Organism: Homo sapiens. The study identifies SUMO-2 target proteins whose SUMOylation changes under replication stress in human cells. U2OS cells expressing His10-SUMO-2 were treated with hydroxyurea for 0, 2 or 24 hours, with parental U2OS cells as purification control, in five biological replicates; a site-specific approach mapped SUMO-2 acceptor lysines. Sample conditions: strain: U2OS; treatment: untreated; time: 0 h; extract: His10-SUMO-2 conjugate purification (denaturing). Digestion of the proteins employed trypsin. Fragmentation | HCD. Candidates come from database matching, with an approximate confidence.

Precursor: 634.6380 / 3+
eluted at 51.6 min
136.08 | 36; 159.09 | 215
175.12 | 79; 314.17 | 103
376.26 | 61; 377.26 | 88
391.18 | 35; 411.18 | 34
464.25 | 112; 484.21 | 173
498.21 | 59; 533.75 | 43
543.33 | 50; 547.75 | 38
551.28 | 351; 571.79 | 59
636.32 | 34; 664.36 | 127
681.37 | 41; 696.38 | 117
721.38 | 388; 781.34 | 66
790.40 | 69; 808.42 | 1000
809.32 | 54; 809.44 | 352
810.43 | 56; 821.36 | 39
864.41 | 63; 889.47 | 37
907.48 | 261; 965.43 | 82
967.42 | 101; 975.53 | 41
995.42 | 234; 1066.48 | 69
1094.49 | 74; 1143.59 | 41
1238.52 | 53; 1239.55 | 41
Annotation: 175.12 y1 +R, 464.25 y4 +STT, 551.28 y5 +S, 664.36 y6 +L, 721.38 y7 +G, 808.42 y8 +S, 907.48 y9 +V, 864.41 y15 2+, 995.42 b8, 498.21 b8 2+, 1094.49 b9 +V, 547.75 b9 2+, 790.40 y8-H2O, 889.47 y9-H2O, 967.42 a8, 1066.48 a9, 159.09 immonium W
Candidates:
1. SSC(cam)GRNFWVSGLSSTTR: 99%
Modified residues: carbamidomethylation on C3 | Chemical formula: C79H124N26O27S | Organism: Homo sapiens | Stretches of unproven order: C3-W8, S14-T16